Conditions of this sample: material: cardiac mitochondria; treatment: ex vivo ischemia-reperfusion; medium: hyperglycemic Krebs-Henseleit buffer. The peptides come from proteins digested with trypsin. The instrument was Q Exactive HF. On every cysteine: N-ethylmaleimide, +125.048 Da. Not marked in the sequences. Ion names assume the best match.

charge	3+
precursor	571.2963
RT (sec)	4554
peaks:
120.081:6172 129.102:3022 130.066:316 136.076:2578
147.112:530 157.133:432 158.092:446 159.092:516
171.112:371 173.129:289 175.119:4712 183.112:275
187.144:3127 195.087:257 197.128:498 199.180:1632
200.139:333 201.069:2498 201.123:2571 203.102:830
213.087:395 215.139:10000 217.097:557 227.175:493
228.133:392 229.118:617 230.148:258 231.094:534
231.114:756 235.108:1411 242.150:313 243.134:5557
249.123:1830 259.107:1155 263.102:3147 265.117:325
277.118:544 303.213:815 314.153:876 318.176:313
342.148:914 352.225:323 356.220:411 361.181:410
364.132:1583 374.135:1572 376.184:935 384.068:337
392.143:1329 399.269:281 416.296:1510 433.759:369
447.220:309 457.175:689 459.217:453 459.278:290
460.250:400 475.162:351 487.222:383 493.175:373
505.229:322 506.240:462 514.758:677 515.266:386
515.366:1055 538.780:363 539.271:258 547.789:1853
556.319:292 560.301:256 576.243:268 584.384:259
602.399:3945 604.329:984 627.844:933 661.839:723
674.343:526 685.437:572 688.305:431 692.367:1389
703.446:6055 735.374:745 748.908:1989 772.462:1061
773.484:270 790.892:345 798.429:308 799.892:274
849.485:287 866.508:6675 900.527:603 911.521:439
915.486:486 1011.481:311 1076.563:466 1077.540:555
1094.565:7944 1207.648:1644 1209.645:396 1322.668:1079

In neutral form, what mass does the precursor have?
Computed: 1710.867 Da. Method: (m/z − 1.00728) × 3.

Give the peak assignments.
175.119 → y1 +R
303.213 → y2 +K
416.296 → y3 +L
515.366 → y4 +V
602.399 → y5 +S
703.446 → y6 +T
352.225 → y6 2+
866.508 → y7 +Y
433.759 → y7 2+
1094.565 → y8 +C
547.789 → y8 2+
1207.648 → y9 +I
604.329 → y9 2+
1322.668 → y10 +D
661.839 → y10 2+
735.374 → y11 2+ +F
799.892 → y12 2+ +E
243.134 → b2 +IE
505.229 → b4 +FD
158.092 → y1-NH3
399.269 → y3-NH3
200.139 → y3-NH3 2+
584.384 → y5-H2O
685.437 → y6-H2O
849.485 → y7-NH3
1076.563 → y8-H2O
1077.540 → y8-NH3
538.780 → y8-H2O 2+
539.271 → y8-NH3 2+
790.892 → y12-H2O 2+
487.222 → b4-H2O
215.139 → a2
201.123 → internal DI-CO
229.118 → internal DI
235.108 → internal FD-CO
249.123 → internal EF-CO
259.107 → internal EF-H2O
263.102 → internal FD
265.117 → internal YT
277.118 → internal EF
314.153 → internal IC-CO
342.148 → internal IC
374.135 → internal EFD-H2O
376.184 → internal FDI
392.143 → internal EFD
457.175 → internal DIC
475.162 → internal CYT-H2O
493.175 → internal CYT
120.081 → immonium F
136.076 → immonium Y

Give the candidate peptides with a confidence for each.
IEFDICYTSVLKR
Confidence: very strong
Not ruled out: none in contention

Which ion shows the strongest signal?
The peak at m/z 215.139 is assigned to a2, which represents the first 2 residues (IE), charge 1+, minus CO.

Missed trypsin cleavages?
Missed cleavages: 1; C-terminal to K12.